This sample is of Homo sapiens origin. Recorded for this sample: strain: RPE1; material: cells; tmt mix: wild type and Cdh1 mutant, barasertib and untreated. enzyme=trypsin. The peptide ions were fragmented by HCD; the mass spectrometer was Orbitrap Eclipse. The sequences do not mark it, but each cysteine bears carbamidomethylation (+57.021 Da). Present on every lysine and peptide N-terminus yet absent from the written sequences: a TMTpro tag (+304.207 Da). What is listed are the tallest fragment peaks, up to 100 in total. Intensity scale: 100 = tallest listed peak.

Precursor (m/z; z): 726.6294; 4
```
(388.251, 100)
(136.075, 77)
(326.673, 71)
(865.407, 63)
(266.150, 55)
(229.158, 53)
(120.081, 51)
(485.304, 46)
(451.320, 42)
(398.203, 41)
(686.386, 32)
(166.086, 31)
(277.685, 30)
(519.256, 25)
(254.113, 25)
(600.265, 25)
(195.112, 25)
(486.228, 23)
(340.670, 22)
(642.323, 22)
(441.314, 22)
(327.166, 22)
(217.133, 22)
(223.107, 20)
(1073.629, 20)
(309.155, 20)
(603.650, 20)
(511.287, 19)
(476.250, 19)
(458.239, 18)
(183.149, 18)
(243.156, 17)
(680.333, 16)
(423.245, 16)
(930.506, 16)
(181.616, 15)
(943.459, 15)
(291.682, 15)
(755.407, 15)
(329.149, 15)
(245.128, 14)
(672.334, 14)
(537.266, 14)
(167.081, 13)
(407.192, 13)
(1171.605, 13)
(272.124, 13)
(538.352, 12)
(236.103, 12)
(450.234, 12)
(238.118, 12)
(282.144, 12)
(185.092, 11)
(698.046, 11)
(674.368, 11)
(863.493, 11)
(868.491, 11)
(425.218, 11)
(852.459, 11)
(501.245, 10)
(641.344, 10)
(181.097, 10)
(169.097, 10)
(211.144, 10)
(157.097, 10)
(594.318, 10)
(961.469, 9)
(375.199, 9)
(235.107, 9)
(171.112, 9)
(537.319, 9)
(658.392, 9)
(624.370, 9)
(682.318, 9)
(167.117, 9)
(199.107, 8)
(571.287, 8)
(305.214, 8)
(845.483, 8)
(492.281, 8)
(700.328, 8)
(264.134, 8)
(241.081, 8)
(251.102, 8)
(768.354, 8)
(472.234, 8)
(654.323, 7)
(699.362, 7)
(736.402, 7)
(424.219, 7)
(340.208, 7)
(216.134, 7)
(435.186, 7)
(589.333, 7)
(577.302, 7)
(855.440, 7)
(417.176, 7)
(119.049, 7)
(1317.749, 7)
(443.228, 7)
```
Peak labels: 166.086 [y(1)+ +F] | 329.149 [y(2)+ +Y] | 600.265 [y(5)+ +PSS] | 768.354 [y(7)+ +PA] | 865.407 [y(8)+ +P] | 486.228 [b(1)+ +T[+79.9663]] | 680.333 [b(3)+ +PP] | 961.469 [b(6)+ +PPS] | 1171.605 [b(8)+ +PL] | 485.304 [b(2)-H3PO4+] | 863.493 [b(6)-H3PO4+] | 943.459 [b(6)-H2O+] | 1073.629 [b(8)-H3PO4+] | 1317.749 [b(10)-H3PO4+] | 254.113 [internal PSS-H2O] | 264.134 [internal PPS-H2O] | 266.150 [internal PPA] | 272.124 [internal PSS] | 282.144 [internal PPS] | 309.155 [internal PTQ-H2O] | 327.166 [internal PTQ] | 398.203 [internal PTQA] | 435.186 [internal PSSY] | 443.228 [internal PFPT] | 450.234 [internal PPAPS] | 476.250 [internal PPPPS] | 492.281 [internal PPSPL] | 511.287 [internal PTQAI] | 537.266 [internal PPAPSS] | 571.287 [internal PFPTQ] | 589.333 [internal PPPSPL] | 624.370 [internal PTQAIL] | 642.323 [internal PFPTQA] | 120.081 [F immonium] | 136.075 [Y immonium] | 305.214 [tag ion]
Peptide: T[+79.9663]PPPPSPLPFPTQAILPPAPSSYF
Conf.: 0.90
Mods: phosphorylation on T1; Formula: C131[13C]7H205N26[15N]2O38P; Calculated monoisotopic mass: 2902.4883 Da; Matched intensity: 43%; Source protein: Nuclear factor 1 B-type (NFIB, O00712); Species: Homo sapiens; Precursor neutral mass: 2902.488 Da